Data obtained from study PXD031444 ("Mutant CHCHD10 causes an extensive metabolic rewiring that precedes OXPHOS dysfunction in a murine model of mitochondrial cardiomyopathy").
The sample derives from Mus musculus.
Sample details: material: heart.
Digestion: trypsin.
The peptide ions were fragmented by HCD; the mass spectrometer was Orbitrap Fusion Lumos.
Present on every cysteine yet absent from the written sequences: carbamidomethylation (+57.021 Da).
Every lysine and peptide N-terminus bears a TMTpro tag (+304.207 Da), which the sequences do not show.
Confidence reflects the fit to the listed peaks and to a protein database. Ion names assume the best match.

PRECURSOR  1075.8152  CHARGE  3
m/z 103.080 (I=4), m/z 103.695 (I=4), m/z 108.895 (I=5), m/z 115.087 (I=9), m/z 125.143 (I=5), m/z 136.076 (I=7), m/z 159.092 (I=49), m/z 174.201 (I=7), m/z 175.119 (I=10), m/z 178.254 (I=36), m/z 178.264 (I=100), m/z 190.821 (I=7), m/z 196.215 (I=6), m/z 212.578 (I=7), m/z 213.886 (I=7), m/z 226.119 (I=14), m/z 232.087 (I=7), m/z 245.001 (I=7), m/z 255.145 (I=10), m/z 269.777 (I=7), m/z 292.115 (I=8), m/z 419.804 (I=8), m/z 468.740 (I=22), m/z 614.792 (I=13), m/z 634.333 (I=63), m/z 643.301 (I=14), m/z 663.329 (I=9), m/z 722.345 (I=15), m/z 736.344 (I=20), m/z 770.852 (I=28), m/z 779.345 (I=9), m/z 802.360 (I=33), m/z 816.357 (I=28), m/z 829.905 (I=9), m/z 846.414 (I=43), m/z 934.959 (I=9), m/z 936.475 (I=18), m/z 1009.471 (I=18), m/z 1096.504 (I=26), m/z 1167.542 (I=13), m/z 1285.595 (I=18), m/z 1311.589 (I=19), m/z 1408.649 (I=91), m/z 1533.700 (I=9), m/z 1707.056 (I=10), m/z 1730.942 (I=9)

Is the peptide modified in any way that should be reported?
No.

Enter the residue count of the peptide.
It contains 25 residues.

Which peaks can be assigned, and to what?
175.119 y1, 634.333 y5, 846.414 y7, 1009.471 y8, 1096.504 y9, 1167.542 y10, 1311.589 y12, 1408.649 y13, 936.475 b6, 468.740 b6(2+), 614.792 b8(2+), 1285.595 b9, 643.301 b9(2+), 736.344 b10(2+), 816.357 b11(2+), 255.145 y2-NH3, 136.076 Y immonium, 159.092 W immonium

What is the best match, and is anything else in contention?
TRDGSDYEGWCWPGSASYPDFTNPR, probability 0.99

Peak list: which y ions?
y1, y5, y7, y8, y9, y10, y12 and y13.